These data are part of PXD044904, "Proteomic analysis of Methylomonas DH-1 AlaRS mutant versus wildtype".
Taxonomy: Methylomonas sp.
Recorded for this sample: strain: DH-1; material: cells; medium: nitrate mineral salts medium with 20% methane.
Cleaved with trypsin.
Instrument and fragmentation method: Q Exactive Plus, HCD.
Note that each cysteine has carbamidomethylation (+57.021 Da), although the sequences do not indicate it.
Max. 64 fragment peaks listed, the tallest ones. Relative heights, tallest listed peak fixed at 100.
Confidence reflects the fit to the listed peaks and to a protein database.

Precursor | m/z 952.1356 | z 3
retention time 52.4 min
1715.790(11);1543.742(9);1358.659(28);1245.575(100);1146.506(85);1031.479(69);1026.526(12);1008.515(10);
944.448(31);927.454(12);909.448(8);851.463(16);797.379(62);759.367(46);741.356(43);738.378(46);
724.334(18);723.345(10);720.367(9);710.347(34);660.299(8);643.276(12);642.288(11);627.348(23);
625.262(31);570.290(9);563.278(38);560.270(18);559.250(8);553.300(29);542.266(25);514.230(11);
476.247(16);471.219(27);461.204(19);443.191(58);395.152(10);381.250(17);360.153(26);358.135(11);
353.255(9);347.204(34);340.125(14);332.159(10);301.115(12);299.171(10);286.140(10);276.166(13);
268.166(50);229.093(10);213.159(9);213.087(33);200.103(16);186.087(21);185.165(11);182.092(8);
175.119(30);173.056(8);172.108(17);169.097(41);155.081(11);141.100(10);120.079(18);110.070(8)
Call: QAPDFTVPAVLGDGQIVDSFSFSEATR, probability 99%
Formula: C127H192N32O43
Precursor error: +1.0 ppm
Intensity explained: 76%
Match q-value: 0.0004
Order taken from the database: Q1-A2, P3-F5, P8-A9, G12-D13, G14-Q15
Fragment ions:
175.119  y1
276.166  y2
347.204  y3
476.247  y4
563.278  y5
710.347  y6
797.379  y7
944.448  y8
1031.479  y9
1146.506  y10
1245.575  y11
1358.659  y12
1543.742  y14
1715.790  y16
200.103  b2
559.250  b5
660.299  b6
759.367  b7
927.454  b9
1026.526  b10
182.092  b2-18
395.152  b4-17
642.288  b6-18
643.276  b6-17
741.356  b7-18
909.448  b9-18
1008.515  b10-18
172.108  a2
169.097  internal AP
173.056  internal GD
185.165  internal VL-28
186.087  internal GQ
213.087  internal PD
213.159  internal VL
268.166  internal VPA
286.140  internal LGD
299.171  internal GQI
301.115  internal DGQ
358.135  internal GDGQ
360.153  internal PDF
381.250  internal PAVL
461.204  internal PDFT
553.300  internal PAVLGD
560.270  internal PDFTV
120.079  imm(F)